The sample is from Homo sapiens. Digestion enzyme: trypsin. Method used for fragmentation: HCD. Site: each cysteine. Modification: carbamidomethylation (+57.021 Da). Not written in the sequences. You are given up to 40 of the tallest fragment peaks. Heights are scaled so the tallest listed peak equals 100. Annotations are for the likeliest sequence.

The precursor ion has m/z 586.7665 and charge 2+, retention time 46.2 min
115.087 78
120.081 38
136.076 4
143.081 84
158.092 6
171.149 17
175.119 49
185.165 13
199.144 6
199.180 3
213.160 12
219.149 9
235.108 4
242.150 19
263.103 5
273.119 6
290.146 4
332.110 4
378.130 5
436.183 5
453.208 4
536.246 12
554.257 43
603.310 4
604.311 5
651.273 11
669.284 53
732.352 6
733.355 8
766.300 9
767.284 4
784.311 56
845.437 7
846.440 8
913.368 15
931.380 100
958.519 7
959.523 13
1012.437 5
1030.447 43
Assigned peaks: 175.119 = y_1 +R, 290.146 = y_2 +D, 453.208 = y_3 +Y, 554.257 = y_4 +T, 669.284 = y_5 +D, 784.311 = y_6 +D, 931.380 = y_7 +F, 1030.447 = y_8 +V, 143.081 = b_1 +[Carbamyl]-V, 242.150 = b_2 +V, 158.092 = y_1-NH3, 273.119 = y_2-NH3, 436.183 = y_3-NH3, 536.246 = y_4-H2O, 651.273 = y_5-H2O, 766.300 = y_6-H2O, 767.284 = y_6-NH3, 913.368 = y_7-H2O, 1012.437 = y_8-H2O, 115.087 = a_1, 235.108 = internal FD-CO, 263.103 = internal FD, 332.110 = internal DDT, 378.130 = internal FDD, 120.081 = F immonium, 136.076 = Y immonium
Proposed sequence: [Carbamyl]-VVFDDTYDR, 99%
Modified residues: carbamylation on the N-terminus
Calculated mass: 1171.5146 Da
Mass error: +3.3 ppm
Bonds covered: 8 of 8
Source protein: Carbonic anhydrase 3 (CA3, P07451)
Protein's organism: Homo sapiens